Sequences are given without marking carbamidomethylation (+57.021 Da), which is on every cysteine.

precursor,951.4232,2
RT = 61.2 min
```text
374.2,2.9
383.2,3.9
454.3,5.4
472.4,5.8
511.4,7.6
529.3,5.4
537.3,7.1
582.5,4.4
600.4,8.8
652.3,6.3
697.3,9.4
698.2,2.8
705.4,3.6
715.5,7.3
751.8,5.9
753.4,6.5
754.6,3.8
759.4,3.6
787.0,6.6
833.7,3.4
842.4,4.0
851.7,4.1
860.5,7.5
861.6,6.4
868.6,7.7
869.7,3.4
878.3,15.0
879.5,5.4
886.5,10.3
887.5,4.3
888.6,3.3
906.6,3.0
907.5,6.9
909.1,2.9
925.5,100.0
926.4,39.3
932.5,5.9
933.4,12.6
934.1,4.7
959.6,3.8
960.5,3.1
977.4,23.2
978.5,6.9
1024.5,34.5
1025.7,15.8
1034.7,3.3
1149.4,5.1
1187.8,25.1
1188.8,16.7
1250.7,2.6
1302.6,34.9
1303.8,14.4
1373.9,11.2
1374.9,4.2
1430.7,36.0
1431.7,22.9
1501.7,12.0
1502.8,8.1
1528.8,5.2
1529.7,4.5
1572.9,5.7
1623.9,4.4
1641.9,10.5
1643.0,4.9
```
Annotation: 374.2 y3; 537.3 y4; 652.3 y5; 753.4 y6; 868.6 y7; 925.5 y8; 1024.5 y9; 1187.8 y10; 1302.6 y11; 1373.9 y12; 1430.7 y13; 1501.7 y14; 1572.9 y15; 787.0 y15++; 472.4 b5; 529.3 b6; 600.4 b7; 715.5 b8; 878.3 b9; 977.4 b10; 1149.4 b12; 1250.7 b13; 1528.8 b15; 1641.9 b16; 907.5 y8-H2O; 383.2 b4-H2O; 454.3 b5-H2O; 511.4 b6-H2O; 582.5 b7-H2O; 697.3 b8-H2O; 860.5 b9-H2O; 959.6 b10-H2O; 1623.9 b16-H2O; 698.2 b8-H2O isotope; 754.6 y6 isotope; 869.7 y7 isotope; 926.4 y8 isotope; 978.5 b10 isotope; 1188.8 y10 isotope; 1303.8 y11 isotope; 1374.9 y12 isotope; 1431.7 y13 isotope; 1502.8 y14 isotope; 1529.7 b15 isotope; 1643.0 b16 isotope
Candidate peptides: {"EAEAAGADYVGDTDYINK": "99%"}
Error: -0.4 ppm
Explained intensity: 84%
Bonds covered: 14 of 17
Source protein: Large ribosomal subunit protein uL1 (rplA, A0A7W0C0G8)
Observed mass: 1900.832 Da
Residues the ladder does not order: E1-E3, N17-K18

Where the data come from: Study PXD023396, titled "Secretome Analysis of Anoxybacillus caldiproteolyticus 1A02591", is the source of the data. The sample was taken from Thermaerobacillus caldiproteolyticus. Digestion enzyme: trypsin. Acquisition details: instrument LTQ Orbitrap Elite, fragmentation CID. Fragment masses are of low resolution, good to about 0.5 m/z.